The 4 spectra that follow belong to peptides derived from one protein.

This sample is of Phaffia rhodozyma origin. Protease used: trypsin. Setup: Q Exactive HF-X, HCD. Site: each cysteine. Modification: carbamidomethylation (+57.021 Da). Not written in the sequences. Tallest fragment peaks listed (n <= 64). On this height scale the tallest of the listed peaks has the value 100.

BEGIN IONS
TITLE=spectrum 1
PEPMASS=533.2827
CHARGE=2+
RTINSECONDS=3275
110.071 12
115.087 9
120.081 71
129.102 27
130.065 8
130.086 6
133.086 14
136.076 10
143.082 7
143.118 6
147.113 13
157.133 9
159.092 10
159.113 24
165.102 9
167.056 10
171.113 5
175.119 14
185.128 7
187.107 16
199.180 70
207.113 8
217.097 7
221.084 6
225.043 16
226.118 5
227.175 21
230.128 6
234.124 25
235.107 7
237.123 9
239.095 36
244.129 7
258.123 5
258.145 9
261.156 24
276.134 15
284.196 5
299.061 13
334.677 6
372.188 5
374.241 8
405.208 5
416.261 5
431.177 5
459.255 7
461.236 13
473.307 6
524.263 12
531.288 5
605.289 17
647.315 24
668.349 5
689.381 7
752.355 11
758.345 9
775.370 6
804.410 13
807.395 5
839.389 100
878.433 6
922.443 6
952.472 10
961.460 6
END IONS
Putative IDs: {"IISFAETER": "99%"}
Ion assignments: immonium F 120.081 | y1 175.119 | a2 199.180 | b2 227.175 | y3 405.208 | int(AETE) 431.177 | y5 605.289 | y6 752.355 | y7 839.389 | y8 952.472

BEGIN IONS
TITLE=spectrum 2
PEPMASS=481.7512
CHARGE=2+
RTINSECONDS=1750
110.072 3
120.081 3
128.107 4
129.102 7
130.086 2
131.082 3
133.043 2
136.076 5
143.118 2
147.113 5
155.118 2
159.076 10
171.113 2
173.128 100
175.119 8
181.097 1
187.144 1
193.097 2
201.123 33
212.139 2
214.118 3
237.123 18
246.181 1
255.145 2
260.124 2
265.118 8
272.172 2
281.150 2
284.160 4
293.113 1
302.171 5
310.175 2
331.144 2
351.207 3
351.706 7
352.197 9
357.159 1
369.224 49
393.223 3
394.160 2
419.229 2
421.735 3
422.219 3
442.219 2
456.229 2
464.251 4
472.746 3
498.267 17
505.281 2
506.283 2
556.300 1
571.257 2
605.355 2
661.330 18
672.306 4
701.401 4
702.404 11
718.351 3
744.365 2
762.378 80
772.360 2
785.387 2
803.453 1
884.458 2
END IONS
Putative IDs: {"TVTYEPPR": "99%"}
Ion assignments: immonium Y 136.076 | a2 173.128 | y1 175.119 | b2 201.123 | int(TY-CO) 237.123 | y2-NH3 255.145 | int(TY) 265.118 | y2 272.172 | b3-H2O 284.160 | int(YE) 293.113 | b3 302.171 | y3-NH3 352.197 | y3 369.224 | int(TYE) 394.160 | y7-H2O(2+) 422.219 | parent-H2O(2+) 472.746 | y4 498.267 | y5 661.330 | y6-H2O 744.365 | y6 762.378

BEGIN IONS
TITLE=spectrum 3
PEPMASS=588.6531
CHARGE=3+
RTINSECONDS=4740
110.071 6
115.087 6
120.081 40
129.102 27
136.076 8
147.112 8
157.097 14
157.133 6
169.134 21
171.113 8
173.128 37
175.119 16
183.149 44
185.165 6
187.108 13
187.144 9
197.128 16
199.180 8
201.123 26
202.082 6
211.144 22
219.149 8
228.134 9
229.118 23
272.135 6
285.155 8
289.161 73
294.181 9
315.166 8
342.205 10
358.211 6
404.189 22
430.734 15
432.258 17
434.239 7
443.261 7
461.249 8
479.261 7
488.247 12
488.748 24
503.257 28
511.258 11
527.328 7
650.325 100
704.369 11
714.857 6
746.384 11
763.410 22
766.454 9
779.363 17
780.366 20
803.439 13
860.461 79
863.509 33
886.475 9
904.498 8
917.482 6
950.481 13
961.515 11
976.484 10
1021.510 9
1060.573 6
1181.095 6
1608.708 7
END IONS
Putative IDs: {"LSNFK[GG]VTPIFVDNR": "99%"}
Ion assignments: immonium F 120.081 | a2 173.128 | y1 175.119 | int(PI-CO) 183.149 | b2 201.123 | int(SN) 202.082 | int(PI) 211.144 | y2-NH3 272.135 | y2 289.161 | b3 315.166 | int(PIF) 358.211 | y3 404.189 | y7(2+) 430.734 | int(K[GG]VT) 443.261 | y4 503.257 | y5 650.325 | b5 704.369 | y6-NH3 746.384 | y6 763.410 | b6 803.439 | y7 860.461 | b7-H2O 886.475 | y8 961.515 | y9 1060.573

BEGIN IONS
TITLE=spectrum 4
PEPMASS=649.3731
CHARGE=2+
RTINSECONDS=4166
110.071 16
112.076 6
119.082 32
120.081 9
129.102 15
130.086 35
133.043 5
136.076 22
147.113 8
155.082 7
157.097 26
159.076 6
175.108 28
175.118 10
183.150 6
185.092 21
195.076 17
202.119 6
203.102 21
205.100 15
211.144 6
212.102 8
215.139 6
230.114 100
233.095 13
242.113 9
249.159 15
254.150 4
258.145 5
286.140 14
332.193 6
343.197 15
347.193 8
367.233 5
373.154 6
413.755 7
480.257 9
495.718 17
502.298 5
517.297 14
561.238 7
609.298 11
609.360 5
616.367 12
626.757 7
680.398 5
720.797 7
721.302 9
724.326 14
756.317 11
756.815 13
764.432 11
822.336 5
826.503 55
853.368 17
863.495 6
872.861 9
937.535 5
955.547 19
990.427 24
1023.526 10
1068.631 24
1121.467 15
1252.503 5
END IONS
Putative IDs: {"TQIEPIVGIAEK": "99%"}
Ion assignments: y1-H2O 129.102 | y1-NH3 130.086 | y1 147.113 | a2 202.119 | b2-H2O 212.102 | b2 230.114 | y2-H2O 258.145 | b3 343.197 | y3 347.193 | int(PIVG) 367.233 | y8(2+) 413.755 | y5 517.297 | y6 616.367 | y8 826.503 | y9-H2O 937.535 | y9 955.547 | y10 1068.631
Further peaks fit a co-eluting peptide: TTTMASTMMHEDEAFSR, 3+, precursor 649.28. Ions: y1 175.118 | b2 203.102 | y4 480.257 | y5 609.298 | y6 724.326 | y7 853.368 | y8 990.427 | y9 1121.467 | y10 1252.503

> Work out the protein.
Acetyl CoA carboxylase (A0A0F7SL53).